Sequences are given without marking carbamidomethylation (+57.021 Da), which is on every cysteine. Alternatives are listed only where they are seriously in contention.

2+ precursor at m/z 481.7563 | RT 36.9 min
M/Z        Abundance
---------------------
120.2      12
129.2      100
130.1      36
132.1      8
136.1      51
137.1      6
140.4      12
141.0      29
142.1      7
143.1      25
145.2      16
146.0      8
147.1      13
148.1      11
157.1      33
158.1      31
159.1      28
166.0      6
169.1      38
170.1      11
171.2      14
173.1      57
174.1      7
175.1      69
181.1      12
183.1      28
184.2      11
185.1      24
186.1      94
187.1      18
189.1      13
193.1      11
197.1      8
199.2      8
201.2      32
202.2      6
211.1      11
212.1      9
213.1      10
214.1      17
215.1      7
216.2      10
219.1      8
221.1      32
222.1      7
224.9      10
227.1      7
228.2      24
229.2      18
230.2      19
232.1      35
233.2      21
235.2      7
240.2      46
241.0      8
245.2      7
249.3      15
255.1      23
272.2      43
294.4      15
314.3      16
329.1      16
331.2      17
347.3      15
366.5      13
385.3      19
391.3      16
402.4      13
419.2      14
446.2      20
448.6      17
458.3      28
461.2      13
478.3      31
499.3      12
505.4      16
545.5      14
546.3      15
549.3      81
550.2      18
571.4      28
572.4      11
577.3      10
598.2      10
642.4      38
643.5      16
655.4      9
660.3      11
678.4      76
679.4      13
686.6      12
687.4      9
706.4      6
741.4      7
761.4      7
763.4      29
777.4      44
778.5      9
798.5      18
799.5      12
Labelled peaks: y1 (175.1); y3 (331.2); y4 (478.3); y5 (549.3); y6 (678.4); y7 (777.4); b2 (186.1); y1-H2O (157.1); y6-H2O (660.3); b2-NH3 (169.1); y5 13C (550.2); y6 13C (679.4); y7 13C (778.5)
Candidate: ANVEAFGVR
Certainty: 99%
Formula: C42H67N13O13
Share of listed intensity explained: 26%
Backbone bonds with an ion: 6 of 8
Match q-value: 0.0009
Precursor neutral mass: 961.498 Da

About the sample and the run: The origin of the sample is Mycolicibacterium smegmatis. Conditions of this sample: material: whole cells; medium: Middlebrook 7H9; time: mid-exponential phase (OD600 0.8); genotype: wild type. Enzyme used for proteolysis: trypsin. The mass spectrometer used for acquisition was Orbitrap Fusion. Fragment masses are of low resolution, good to about 0.5 m/z.